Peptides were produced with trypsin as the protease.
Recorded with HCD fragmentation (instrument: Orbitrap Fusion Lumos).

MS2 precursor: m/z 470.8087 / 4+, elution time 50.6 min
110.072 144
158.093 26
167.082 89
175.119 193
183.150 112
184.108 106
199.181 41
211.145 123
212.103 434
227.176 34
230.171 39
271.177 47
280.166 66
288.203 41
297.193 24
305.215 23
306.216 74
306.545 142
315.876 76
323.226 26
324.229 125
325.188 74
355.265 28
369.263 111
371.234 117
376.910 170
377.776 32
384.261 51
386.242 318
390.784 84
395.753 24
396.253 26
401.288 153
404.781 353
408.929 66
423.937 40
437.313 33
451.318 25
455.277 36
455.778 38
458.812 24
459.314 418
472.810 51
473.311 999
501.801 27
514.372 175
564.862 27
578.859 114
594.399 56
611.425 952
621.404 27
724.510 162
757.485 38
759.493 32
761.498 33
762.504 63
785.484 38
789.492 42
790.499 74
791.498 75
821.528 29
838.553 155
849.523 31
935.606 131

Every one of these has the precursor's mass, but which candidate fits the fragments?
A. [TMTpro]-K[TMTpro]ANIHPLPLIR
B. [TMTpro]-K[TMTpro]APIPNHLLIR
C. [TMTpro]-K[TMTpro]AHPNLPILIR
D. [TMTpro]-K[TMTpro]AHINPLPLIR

Answer: C ([TMTpro]-K[TMTpro]AHPNLPILIR). Matches among the b and y ions: 8 for A, 6 for B, 16 for C and 11 for D.

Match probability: 99%
Fragment annotation: y_1 = 175.119, y_2 = 288.203, y_3 = 401.288, y_4 = 514.372, y_5 = 611.425, y_5++ = 306.216, y_6 = 724.510, y_7 = 838.553, y_8 = 935.606, b_1++ = 369.263, b_2++ = 404.781, b_3++ = 473.311, b_3+++ = 315.876, b_5++ = 578.859, b_5+++ = 386.242, b_6+++ = 423.937, y_1-NH3 = 158.093, y_2-NH3 = 271.177, y_3-NH3 = 384.261, y_5-NH3 = 594.399, y_7-NH3 = 821.528, internal LP-CO = 183.150, internal PN-CO = 184.108, internal IL-CO = 199.181, internal LP = 211.145, internal PN = 212.103, internal IL = 227.176, internal LPI = 324.229, internal PNL = 325.188, internal LPIL = 437.313, immonium H = 110.072, intact tag = 305.215